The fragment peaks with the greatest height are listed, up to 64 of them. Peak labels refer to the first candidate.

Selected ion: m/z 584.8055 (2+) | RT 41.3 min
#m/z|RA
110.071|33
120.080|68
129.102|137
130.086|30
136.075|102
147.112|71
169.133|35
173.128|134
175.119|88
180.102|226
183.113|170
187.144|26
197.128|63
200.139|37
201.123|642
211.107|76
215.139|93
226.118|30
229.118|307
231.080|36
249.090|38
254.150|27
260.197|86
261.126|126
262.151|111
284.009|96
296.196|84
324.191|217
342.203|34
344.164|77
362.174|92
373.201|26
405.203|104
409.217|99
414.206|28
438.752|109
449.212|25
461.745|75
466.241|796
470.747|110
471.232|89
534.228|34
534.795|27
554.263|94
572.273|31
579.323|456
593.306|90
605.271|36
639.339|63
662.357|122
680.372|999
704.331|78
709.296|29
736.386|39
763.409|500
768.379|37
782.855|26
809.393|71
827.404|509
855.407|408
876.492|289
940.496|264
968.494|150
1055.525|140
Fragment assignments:
- 175.119: y1
- 262.151: y2
- 409.217: y3
- 466.241: y4
- 579.323: y5
- 680.372: y6
- 827.404: y7
- 414.206: y7++
- 940.496: y8
- 470.747: y8++
- 229.118: b2
- 342.203: b3
- 449.212: y4-NH3
- 662.357: y6-H2O
- 763.409: y7-CH4SO
- 809.393: y7-H2O
- 405.203: y7-H2O++
- 876.492: y8-CH4SO
- 438.752: y8-CH4SO++
- 461.745: y8-H2O++
- 211.107: b2-H2O
- 324.191: b3-H2O
- 471.232: b4-H2O
- 572.273: b5-H2O
- 201.123: a2
- 187.144: int. TI-CO
- 197.128: int. TI-H2O
- 215.139: int. TI
- 231.080: int. M(+15.99)T-H2O
- 249.090: int. M(+15.99)T
- 261.126: int. IM(+15.99)
- 344.164: int. IM(+15.99)T-H2O
- 362.174: int. IM(+15.99)T
- 120.080: F immonium
Best match: EVIM(+15.99)TIGFSR
Confidence in the match: 99%
Mods: oxidation on M4
Calculated monoisotopic mass: 1167.5958 Da
Share of listed intensity explained: 72%
Bond coverage: 8 of 9
Protein match: Translation initiation factor eIF2B subunit beta (EIF2B2, P49770)
Precursor neutral mass: 1167.596 Da
Order taken from the database: E1-V2

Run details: Species sampled: Homo sapiens. The fragmentation method was HCD.